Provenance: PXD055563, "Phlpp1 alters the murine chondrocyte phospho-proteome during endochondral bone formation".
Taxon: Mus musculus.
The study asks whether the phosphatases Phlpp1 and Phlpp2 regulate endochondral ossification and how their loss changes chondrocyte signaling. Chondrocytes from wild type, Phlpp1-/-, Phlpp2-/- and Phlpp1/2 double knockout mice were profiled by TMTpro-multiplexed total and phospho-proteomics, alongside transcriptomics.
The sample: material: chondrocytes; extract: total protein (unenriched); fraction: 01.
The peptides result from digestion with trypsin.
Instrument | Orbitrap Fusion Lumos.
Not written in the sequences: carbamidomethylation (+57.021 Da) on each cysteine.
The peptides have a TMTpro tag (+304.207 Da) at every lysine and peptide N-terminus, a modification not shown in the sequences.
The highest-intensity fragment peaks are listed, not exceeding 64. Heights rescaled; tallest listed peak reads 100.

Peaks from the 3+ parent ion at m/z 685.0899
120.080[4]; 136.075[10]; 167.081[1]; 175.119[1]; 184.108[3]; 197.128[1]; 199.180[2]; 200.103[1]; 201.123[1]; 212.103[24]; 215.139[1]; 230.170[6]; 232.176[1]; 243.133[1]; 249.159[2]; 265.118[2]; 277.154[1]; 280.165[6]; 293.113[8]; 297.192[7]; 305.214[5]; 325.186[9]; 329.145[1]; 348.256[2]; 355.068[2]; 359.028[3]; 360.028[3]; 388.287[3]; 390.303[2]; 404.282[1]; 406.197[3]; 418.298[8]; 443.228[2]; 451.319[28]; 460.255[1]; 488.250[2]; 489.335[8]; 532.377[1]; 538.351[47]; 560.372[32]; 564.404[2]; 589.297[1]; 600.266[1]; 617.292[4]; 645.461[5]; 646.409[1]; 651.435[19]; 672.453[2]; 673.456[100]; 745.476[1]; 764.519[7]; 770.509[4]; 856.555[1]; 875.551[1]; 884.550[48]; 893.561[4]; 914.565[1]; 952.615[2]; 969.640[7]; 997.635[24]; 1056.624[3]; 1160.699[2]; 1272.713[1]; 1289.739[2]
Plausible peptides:
- LAALPNIYELISK, 0.99
PTMs: only the fixed ones; Calculated mass: 2052.2480 Da; Precursor error: -0.1 ppm; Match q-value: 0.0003; Protein: DNA replication licensing factor MCM5 (Mcm5, P49718); Species: Mus musculus; Observed mass: 2052.248 Da; Order not shown by the fragments: none
Peak labels:
imm(Y)	136.075
internal-PN-CO	184.108
internal-IS	201.123
internal-PN	212.103
internal-EL-CO	215.139
internal-EL	243.133
internal-IY-CO	249.159
internal-YE-CO	265.118
internal-IY	277.154
internal-YE	293.113
whole tag	305.214
internal-LPN	325.186
a1	390.303
internal-IYE	406.197
b1	418.298
y1	451.319
internal-PNIY	488.250
b2	489.335
a3	532.377
y2	538.351
b3	560.372
internal-PNIYE	617.292
a4	645.461
y3	651.435
b4	673.456
y4	764.519
b5	770.509
a6	856.555
y5-H2O	875.551
b6	884.550
y5	893.561
a7	969.640
b7	997.635
y6	1056.624
b8	1160.699
b9-NH3	1272.713
b9	1289.739